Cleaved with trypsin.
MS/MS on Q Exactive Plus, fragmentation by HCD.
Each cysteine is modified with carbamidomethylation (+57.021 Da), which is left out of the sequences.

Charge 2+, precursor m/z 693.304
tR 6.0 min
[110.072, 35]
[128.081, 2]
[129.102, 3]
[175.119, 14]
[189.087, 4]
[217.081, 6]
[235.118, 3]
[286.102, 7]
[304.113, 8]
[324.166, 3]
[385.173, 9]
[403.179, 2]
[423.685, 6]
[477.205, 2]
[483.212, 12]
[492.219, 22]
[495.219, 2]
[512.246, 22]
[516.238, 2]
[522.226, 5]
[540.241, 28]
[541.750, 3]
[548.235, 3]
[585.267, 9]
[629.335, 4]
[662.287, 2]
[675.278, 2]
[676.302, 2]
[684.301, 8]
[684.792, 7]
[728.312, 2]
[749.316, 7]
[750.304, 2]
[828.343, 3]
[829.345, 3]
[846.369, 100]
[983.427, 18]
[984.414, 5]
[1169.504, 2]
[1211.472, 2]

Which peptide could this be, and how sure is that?
SESVHPSNGGGSDR
Confidence: secure, 99%

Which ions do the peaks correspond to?
ion	m/z
y9	846.369
H immonium	110.072
b5	540.241
a5	512.246
y10(2+)	492.219
y10	983.427
y1	175.119
y10-18(2+)	483.212
b4-18	385.173
y12(2+)	585.267
b3	304.113
precursor-18(2+)	684.301
precursor-17(2+)	684.792
b3-18	286.102
y8	749.316
b2	217.081
y9(2+)	423.685
b5-18	522.226
a2	189.087
int. SVH	324.166
y6	548.235
y9-17	829.345
int. HP	235.118
y11(2+)	541.750
y7	662.287
b4	403.179
b13	1211.472